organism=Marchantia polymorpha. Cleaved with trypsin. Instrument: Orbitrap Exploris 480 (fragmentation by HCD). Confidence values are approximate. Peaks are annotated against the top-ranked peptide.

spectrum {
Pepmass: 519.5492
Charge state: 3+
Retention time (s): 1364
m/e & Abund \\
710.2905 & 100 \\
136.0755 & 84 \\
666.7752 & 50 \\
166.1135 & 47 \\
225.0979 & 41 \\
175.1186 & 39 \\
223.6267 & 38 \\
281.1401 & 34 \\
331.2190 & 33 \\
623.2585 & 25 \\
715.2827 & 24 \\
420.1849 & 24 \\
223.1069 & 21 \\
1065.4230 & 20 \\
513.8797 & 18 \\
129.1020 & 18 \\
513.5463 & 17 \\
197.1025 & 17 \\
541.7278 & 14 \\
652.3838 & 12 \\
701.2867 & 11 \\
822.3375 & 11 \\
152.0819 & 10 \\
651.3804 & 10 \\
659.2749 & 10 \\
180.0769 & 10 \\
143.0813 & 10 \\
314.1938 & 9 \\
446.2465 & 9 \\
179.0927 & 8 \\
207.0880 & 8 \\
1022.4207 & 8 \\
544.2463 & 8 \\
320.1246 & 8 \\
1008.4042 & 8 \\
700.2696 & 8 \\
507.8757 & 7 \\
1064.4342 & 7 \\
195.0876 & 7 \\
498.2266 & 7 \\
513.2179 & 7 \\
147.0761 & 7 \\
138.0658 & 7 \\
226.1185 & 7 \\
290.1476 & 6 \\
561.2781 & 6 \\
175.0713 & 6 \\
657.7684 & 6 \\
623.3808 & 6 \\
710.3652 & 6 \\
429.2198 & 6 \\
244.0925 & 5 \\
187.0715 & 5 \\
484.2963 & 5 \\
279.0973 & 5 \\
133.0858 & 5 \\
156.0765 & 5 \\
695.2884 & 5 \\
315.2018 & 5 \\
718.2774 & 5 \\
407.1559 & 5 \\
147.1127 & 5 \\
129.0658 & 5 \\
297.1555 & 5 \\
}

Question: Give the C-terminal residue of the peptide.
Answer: Arginine (R).

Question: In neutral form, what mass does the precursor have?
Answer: The expression (m/z − 1.00728) × 3 evaluates to 1555.626 Da.

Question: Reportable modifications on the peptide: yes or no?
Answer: No, there is none to report.

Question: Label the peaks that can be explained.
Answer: y1+ +R 175.12, y2+ +R 331.22, y2++ 166.11, y3+ +D 446.25, y3++ 223.63, y4+ +D 561.28, y4++ 281.14, y6++ +YD 420.18, y8++ +GE 513.22, y9++ +G 541.73, y10++ +Y 623.26, y11++ +S 666.78, y12++ +S 710.29, b2+ +HS 225.10, b7+ 718.28, y2-NH3+ 314.19, y3-NH3+ 429.22, y4-NH3+ 544.25, y5-NH3+ 659.27, y6-NH3+ 822.34, y8-NH3+ 1008.40, y9-H2O+ 1064.43, y9-NH3+ 1065.42, y11-H2O++ 657.77, y12-H2O++ 701.29, b2-H2O+ 207.09, b7-H2O+ 700.27, a2+ 197.10, p-H2O+++ 513.55, internal SS-CO 147.08, internal SS 175.07, internal GE 187.07, internal GGE 244.09, internal YD 279.10, internal YGGE 407.16, imm. Y 136.08, p-H2O+++ isotope 513.88

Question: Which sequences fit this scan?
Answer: HSSYGGEYDDDRR (high, 99%)

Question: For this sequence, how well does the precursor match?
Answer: The theoretical m/z is 519.5502, which gives an error of -1.9 ppm.

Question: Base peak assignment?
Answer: The peak at m/z 710.2905 comes from y12++, that is, the last 12 residues (SSYGGEYDDDRR), charge 2+.

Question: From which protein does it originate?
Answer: ENTH domain-containing protein (AXG93_3271s1420, A0A176VMN3), residues 191 to 203; number of other genes with the same peptide: 1.

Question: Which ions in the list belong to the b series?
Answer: b2 and b7.